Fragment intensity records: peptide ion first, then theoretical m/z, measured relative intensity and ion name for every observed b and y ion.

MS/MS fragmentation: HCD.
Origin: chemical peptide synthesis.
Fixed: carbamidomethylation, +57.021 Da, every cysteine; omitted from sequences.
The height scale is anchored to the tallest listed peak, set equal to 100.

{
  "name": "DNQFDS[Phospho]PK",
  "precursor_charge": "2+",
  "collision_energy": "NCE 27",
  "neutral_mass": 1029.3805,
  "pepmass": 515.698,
  "productMz": [147.113,230.077,244.166,358.136,401.163,411.164,458.184,505.204,526.191,673.259,801.318],
  "ab": [36,54,35,23,10,28,30,8,83,100,18],
  "label": ["y1+","b2+","y2+","b3+","y6++","y3+","y7++","b4+","y4+","y5+","y6+"]
}

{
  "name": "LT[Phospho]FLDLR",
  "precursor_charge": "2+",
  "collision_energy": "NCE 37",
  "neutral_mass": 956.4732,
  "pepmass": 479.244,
  "productMz": [175.119,288.203,295.105,403.230,516.314,663.382],
  "ab": [18,100,1,16,20,21],
  "label": ["y1+","y2+","b2+","y3+","y4+","y5+"]
}

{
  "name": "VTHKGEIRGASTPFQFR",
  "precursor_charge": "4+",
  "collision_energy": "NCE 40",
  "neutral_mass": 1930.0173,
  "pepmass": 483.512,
  "productMz": [175.119,201.123,262.153,322.187,338.182,347.687,450.246,461.267,466.277,489.778,523.299,525.296,568.812,577.641,597.314,619.336,640.349,652.341,694.367,733.381,797.428,1010.505],
  "ab": [67,9,5,53,24,21,100,2,8,2,2,10,14,3,81,13,6,3,25,8,11,2],
  "label": ["y1+","b2+","b5++","y2+","b3+","y5++","y3+","b8++","b4+","b9++","b5+","b10++","b11++","y15+++","y4+","b12++","y11++","b6+","y5+","y13++","y14++","y9+"]
}

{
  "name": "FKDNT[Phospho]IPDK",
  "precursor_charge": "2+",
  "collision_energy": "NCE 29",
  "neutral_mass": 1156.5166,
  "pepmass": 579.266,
  "productMz": [147.113,262.140,276.171,359.193,391.198,472.277,505.241,505.731,767.333,799.339,882.360,1011.418],
  "ab": [19,10,20,100,7,13,6,16,3,4,26,4],
  "label": ["y1+","y2+","b2+","y3+","b3+","y4+","b4+","y8++","y6+","b6+","y7+","b8+"]
}

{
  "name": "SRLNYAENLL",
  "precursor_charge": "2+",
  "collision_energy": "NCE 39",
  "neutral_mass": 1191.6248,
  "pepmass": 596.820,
  "productMz": [132.102,244.140,245.186,353.188,471.267,531.272,634.331,705.368,834.410,948.453],
  "ab": [16,8,14,7,16,6,40,34,74,100],
  "label": ["y1+","b2+","y2+","b6++","b4+","b9++","b5+","b6+","b7+","b8+"]
}

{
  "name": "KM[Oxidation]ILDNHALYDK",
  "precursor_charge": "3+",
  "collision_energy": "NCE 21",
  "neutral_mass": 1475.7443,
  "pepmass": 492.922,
  "productMz": [430.717,434.721,470.239,538.287,601.314,609.324,617.333,665.827,674.832],
  "ab": [100,33,33,17,17,33,50,50,50],
  "label": ["y7++","b7++","b8++","y4+","y10++","y5+","b5+","b11++","y11++"]
}